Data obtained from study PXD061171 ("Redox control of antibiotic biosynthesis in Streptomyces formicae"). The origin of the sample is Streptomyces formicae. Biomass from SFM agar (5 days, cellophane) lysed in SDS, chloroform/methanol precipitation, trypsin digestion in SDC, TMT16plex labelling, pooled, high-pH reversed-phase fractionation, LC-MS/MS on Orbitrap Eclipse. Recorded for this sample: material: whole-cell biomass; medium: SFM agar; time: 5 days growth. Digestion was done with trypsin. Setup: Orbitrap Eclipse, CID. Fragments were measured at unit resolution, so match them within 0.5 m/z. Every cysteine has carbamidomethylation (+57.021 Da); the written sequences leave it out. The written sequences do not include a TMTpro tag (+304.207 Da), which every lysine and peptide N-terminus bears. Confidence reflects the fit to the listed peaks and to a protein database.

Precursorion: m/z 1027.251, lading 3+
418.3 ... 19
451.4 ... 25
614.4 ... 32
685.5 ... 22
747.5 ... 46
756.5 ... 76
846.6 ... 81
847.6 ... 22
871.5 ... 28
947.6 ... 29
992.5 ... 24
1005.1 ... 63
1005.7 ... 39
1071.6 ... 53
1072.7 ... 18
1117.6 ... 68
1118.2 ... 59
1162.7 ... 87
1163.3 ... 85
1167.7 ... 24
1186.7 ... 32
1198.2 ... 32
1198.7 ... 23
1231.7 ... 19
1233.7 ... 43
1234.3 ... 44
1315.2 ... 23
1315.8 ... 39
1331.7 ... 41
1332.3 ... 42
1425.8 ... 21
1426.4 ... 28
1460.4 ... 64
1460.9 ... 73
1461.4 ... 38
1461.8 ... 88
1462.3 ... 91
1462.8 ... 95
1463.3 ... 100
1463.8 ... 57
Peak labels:
418.3  b1
451.4  y1
614.4  y2
685.5  y3
747.5  b4
756.5  y4
846.6  b5
847.6  b5 isotope
871.5  y5
947.6  b11++
1005.1  b12++
1071.6  y7
1117.6  y14++
1162.7  b15++
1186.7  y8
1198.2  b16++
1231.7  y16++
1233.7  b17++
1315.2  b18++
1331.7  y18++
1461.8  b10
Hits:
  LTVEVPFEELKDSLDAAYK (confident, 99%)
PTMs: only the fixed ones; Chemical formula: C123[13C]21H230N24[15N]6O42; Monoisotopic mass: 3078.7311 Da; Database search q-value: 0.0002; Protein: Trigger factor (tig, A0ABY3WR90); Protein positions: 15-33; Taxon: Streptomyces formicae; Order taken from the database: T2-V3, P6-L10, S13-L14